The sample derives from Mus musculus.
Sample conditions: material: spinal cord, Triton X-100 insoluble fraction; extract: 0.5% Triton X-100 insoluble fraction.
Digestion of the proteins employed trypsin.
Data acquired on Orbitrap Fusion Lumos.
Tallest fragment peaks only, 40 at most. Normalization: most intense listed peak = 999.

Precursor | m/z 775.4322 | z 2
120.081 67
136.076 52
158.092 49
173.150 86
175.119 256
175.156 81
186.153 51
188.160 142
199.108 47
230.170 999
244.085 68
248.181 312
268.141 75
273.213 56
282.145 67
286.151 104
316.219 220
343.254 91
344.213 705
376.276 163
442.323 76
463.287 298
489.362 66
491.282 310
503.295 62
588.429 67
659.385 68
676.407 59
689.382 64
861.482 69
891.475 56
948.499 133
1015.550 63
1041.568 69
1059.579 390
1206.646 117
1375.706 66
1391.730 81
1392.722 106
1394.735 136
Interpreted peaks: 120.081 is imm. F; 158.092 is y(1)-NH3; 175.119 is y(1); 199.108 is PT internal; 230.170 is tag ion; 286.151 is y(2)-NH3; 316.219 is a(1); 344.213 is b(1); 463.287 is a(2); 491.282 is b(2); 503.295 is y(4); 659.385 is y(6); 689.382 is b(4); 861.482 is y(8); 891.475 is b(6); 948.499 is b(7); 1041.568 is y(10)-H2O; 1059.579 is y(10); 1206.646 is y(11)
Interpretation: (tmt)-NFPTTTGVSLQR
Reliability: very strong, 99%
PTMs: a TMT 6/10/11-plex tag on the N-terminus
Chemical formula: C65[13C]4H113N18[15N]O21
Theoretical neutral mass: 1548.8463 Da
Precursor mass error: +2.3 ppm
Matched intensity: 68%
Species: Mus musculus
Measured neutral mass: 1548.850 Da